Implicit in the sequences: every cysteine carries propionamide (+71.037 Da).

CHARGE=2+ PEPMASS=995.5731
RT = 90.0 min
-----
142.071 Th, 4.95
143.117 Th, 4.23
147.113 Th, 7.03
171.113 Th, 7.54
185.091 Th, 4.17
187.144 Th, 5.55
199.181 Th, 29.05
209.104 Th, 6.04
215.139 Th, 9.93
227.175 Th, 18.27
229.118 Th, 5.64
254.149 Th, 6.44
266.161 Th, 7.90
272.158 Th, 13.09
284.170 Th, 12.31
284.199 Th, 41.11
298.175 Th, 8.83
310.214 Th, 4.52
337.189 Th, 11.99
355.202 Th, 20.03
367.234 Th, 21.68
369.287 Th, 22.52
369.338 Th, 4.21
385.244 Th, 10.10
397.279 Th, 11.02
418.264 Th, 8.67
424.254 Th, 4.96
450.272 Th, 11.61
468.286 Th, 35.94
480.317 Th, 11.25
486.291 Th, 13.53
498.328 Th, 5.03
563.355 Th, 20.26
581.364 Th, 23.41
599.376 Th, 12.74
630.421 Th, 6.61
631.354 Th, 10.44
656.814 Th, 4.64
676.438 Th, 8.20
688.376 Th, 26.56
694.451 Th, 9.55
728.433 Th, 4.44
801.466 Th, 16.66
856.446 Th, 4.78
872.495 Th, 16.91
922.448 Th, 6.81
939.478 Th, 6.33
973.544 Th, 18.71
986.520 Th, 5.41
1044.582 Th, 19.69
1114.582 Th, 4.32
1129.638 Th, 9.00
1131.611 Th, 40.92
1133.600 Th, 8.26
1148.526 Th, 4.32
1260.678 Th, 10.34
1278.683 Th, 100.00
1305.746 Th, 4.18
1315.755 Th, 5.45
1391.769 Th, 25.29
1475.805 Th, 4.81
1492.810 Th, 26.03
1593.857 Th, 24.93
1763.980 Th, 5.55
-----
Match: LIGLTTIFSATALGYLAHK (very high)
Bond coverage: 17 of 18
Protein: Amine oxidase (MAOB, A0A140T837)
Residues: 495-513
Organism: Bos taurus
Residues whose order the peaks leave open: none
Interpreted peaks: 147.113 y1+, 284.170 y2+, 355.202 y3+, 468.286 y4+, 631.354 y5+, 688.376 y6+, 801.466 y7+, 872.495 y8+, 973.544 y9+, 1044.582 y10+, 1131.611 y11+, 1278.683 y12+, 1391.769 y13+, 1492.810 y14+, 1593.857 y15+, 1763.980 y17+, 227.175 b2+, 284.199 b3+, 397.279 b4+, 498.328 b5+, 599.376 b6+, 266.161 y2-H2O+, 1114.582 y11-NH3+, 1260.678 y12-H2O+, 1475.805 y14-NH3+, 480.317 b5-H2O+, 581.364 b6-H2O+, 694.451 b7-H2O+, 199.181 a2+, 369.287 a4+, 143.117 int(IG-CO), 171.113 int(IG), 187.144 int(LT-CO), 209.104 int(AH), 215.139 int(LT), 254.149 int(GLT-H2O), 272.158 int(GLT), 385.244 int(IGLT)

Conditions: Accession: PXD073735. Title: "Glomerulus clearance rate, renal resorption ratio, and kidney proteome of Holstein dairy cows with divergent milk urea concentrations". The sample analysed here came from Bos taurus. Recorded for this sample: strain: German Holstein; material: kidney cortex and medulla; medium: total mixed ration, 15% crude protein. Enzymatic digestion was performed using trypsin. Data acquired on Q Exactive HF.